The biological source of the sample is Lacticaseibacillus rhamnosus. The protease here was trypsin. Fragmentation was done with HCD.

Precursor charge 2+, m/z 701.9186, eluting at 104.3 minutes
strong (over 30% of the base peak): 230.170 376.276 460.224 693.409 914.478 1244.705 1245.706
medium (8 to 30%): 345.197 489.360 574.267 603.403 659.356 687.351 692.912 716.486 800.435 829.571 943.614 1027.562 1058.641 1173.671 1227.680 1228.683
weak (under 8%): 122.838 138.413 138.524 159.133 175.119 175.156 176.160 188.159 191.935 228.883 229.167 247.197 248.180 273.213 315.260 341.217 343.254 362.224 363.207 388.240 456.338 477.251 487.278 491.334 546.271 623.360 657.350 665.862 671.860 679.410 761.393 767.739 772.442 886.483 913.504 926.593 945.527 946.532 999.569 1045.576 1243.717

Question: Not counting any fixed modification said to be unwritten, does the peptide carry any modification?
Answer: Yes, the peptide carries a TMT 6/10/11-plex tag on the N-terminus and a TMT 6/10/11-plex tag on K8.

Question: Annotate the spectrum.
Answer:
y1	376.276
y2	489.360
y3	603.403
y4	716.486
y5	829.571
y6	943.614
y7	1058.641
b1	345.197
b2	460.224
b3	574.267
b4	687.351
b5	800.435
b6	914.478
b7	1027.562
y6-17	926.593
a3	546.271
a4	659.356
a5	772.442
a6	886.483
a7	999.569
prec-18^2	692.912
prec-17^2	693.409
NIL internal	341.217
cleaved tag	230.170

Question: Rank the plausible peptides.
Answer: [TMT6plex]-DDNILNIK[TMT6plex] (99%)

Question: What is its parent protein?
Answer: Zinc-ribbon domain-containing protein (HWN39_04210, A0A7Y7UJC2), residues 355 to 362 (not unique: other genes encoding it, 2).